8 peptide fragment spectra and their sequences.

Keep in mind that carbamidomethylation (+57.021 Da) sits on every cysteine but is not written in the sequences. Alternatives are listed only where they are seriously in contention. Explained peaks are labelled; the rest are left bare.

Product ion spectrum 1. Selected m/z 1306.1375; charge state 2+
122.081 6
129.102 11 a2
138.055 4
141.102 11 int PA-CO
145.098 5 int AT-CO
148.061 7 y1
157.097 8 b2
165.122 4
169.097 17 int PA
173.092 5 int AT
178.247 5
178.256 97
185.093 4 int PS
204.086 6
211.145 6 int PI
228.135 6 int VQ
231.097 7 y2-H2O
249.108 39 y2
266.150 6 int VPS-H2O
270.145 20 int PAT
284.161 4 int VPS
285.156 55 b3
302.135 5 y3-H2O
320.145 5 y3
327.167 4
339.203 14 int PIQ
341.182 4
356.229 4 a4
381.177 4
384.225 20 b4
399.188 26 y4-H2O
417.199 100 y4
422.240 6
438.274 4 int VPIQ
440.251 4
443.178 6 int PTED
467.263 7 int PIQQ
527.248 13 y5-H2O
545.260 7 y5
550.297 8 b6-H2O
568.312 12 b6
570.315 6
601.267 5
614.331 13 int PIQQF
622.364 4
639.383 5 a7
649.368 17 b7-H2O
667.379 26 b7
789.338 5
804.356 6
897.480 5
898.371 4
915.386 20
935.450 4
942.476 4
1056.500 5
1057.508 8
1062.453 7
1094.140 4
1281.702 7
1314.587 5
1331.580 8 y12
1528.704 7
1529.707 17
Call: GVQVPSVPIQQFPTEDWSAQPATE
Confidence: probable
Share of listed intensity explained: 66% | Observed mass: 2610.260 Da

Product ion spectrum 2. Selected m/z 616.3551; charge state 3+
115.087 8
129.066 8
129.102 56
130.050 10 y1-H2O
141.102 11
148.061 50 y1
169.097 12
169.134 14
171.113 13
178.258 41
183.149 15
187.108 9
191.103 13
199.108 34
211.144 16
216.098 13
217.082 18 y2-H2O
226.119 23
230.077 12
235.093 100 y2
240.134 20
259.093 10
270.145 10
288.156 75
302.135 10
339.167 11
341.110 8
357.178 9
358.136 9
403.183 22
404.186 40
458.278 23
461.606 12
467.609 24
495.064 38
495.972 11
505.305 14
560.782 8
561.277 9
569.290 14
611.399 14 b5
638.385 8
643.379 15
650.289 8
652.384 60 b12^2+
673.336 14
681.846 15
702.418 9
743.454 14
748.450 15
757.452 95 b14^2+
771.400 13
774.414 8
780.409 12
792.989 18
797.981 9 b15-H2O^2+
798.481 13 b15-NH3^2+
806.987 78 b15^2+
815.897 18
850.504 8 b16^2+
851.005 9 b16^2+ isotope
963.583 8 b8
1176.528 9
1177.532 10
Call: VNRIKHSKPGSVPLVSE
Confidence: confident
Share of listed intensity explained: 35% | Protein: DDB1- and CUL4-associated factor 13 (DCAF13, Q9NV06) | Observed mass: 1846.043 Da

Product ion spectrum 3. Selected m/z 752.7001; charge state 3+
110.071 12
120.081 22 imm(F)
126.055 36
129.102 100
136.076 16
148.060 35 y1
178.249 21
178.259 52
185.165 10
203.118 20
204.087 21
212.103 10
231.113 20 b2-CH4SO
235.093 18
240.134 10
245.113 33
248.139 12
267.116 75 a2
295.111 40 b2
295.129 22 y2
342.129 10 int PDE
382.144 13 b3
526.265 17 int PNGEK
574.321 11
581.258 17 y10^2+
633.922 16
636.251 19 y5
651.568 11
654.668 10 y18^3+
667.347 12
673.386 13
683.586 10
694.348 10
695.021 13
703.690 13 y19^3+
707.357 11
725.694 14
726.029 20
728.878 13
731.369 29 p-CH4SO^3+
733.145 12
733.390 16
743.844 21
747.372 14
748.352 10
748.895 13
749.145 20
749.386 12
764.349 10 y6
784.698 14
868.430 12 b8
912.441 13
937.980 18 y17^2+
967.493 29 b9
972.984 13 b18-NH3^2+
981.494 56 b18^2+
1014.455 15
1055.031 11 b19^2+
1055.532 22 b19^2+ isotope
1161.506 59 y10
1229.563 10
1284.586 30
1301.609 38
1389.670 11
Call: M(+15.99)FSSSAKIVKPNGEKPDEFE
Confidence: probable
Share of listed intensity explained: 42% | Protein: Small ribosomal subunit protein eS7 (RPS7, P62081) | Observed mass: 2255.078 Da

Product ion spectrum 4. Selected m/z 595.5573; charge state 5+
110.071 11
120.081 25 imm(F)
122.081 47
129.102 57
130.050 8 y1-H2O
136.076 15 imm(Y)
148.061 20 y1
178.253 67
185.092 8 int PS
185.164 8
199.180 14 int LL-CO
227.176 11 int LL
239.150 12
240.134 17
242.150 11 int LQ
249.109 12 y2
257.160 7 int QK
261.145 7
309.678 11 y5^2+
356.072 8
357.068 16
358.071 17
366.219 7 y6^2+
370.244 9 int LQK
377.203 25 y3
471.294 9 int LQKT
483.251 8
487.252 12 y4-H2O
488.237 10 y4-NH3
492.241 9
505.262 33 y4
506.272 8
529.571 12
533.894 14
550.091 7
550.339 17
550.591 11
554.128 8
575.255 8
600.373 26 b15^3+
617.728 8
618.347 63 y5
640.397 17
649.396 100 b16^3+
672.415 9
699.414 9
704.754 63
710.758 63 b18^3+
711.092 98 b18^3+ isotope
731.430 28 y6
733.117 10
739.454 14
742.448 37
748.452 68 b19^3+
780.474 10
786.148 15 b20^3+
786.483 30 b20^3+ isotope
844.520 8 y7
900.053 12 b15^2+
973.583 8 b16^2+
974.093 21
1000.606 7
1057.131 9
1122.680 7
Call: RLLRKKLAKKGIDYDFPSLILQKTE
Confidence: probable
Share of listed intensity explained: 56% | Protein: MKI67 FHA domain-interacting nucleolar phosphoprotein (NIFK, Q9BYG3) | Observed mass: 2972.750 Da

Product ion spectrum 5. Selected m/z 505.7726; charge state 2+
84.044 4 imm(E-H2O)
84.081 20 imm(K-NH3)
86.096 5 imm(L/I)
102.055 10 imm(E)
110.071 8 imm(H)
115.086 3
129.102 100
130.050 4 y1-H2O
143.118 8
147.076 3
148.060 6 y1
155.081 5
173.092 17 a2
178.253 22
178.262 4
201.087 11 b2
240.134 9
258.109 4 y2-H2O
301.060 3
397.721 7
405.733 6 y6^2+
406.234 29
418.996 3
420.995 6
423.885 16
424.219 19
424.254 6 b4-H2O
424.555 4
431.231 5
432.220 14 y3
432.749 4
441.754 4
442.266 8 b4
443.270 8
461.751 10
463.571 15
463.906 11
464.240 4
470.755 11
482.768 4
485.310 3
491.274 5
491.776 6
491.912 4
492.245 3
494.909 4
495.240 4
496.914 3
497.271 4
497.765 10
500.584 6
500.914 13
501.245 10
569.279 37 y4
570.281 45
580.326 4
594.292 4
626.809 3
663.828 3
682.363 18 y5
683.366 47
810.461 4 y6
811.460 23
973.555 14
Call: AEKLHRQE
Confidence: confident
Share of listed intensity explained: 25% | Protein: Nucleolar protein 10 (NOL10, Q9BSC4) | Observed mass: 1009.531 Da

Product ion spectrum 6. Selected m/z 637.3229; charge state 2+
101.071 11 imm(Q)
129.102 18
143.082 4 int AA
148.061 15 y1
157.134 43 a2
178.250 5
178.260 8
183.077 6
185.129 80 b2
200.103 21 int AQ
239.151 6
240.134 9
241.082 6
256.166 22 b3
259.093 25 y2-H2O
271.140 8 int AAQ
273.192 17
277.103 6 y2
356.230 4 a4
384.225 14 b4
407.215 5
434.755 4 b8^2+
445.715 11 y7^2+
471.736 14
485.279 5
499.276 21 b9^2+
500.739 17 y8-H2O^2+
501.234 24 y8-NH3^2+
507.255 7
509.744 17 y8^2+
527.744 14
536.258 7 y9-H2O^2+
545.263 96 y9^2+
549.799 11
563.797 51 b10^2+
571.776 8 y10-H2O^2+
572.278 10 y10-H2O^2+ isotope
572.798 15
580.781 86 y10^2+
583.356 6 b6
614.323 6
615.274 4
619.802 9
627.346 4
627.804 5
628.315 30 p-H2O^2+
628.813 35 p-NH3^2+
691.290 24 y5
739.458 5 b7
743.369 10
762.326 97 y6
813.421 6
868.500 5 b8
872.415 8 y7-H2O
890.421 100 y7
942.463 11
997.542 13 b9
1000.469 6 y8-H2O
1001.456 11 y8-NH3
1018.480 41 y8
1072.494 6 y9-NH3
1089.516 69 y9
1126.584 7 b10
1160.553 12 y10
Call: LAAQKAREEEE
Confidence: confident
Share of listed intensity explained: 84% | Protein: Arginine and glutamate-rich protein 1 (ARGLU1, Q9NWB6) | Observed mass: 1272.631 Da

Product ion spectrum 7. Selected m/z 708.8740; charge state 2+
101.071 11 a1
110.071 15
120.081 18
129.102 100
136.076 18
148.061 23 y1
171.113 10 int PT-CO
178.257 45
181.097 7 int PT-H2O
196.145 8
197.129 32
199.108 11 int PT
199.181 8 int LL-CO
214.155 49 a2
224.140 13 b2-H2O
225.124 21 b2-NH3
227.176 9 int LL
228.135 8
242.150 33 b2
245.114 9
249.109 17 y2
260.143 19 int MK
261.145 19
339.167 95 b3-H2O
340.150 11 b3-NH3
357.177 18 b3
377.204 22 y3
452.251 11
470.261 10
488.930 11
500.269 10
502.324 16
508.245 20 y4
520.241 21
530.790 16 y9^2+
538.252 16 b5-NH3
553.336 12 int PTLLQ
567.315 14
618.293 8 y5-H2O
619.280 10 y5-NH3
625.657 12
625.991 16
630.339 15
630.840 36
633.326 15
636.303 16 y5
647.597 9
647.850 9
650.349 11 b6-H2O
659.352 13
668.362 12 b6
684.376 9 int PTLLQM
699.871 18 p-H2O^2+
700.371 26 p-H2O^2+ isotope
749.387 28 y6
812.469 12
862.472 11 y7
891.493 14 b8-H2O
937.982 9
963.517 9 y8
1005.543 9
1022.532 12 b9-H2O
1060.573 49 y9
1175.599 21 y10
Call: QLDPTLLQMKTE
Confidence: confident
Share of listed intensity explained: 57% | Protein: Transcriptional repressor CTCF (CTCF, P49711) | Observed mass: 1415.733 Da

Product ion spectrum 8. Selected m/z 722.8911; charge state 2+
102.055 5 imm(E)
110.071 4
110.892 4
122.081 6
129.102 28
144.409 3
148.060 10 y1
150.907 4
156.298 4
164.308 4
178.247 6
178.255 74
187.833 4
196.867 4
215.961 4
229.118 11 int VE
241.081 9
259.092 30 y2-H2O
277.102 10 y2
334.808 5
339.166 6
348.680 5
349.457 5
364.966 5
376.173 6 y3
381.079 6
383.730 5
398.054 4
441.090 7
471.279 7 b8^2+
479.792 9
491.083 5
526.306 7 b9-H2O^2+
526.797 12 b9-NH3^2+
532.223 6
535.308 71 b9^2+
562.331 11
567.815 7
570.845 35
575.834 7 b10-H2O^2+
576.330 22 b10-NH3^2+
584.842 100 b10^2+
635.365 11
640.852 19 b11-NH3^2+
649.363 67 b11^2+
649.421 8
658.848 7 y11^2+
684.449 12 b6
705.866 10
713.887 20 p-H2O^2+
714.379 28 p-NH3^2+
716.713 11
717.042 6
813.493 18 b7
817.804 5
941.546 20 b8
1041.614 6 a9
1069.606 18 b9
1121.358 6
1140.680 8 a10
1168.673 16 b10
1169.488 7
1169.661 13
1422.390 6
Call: KSKRALEQQVEE
Confidence: confident
Share of listed intensity explained: 60% | Observed mass: 1443.768 Da

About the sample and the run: The sample under study is from Homo sapiens. The sample: material: cell lysate affinity pull-down; extract: anti-HA pull-down. The digest was prepared with Glu-C. Fragmentation by HCD; spectra measured on Orbitrap Fusion Lumos.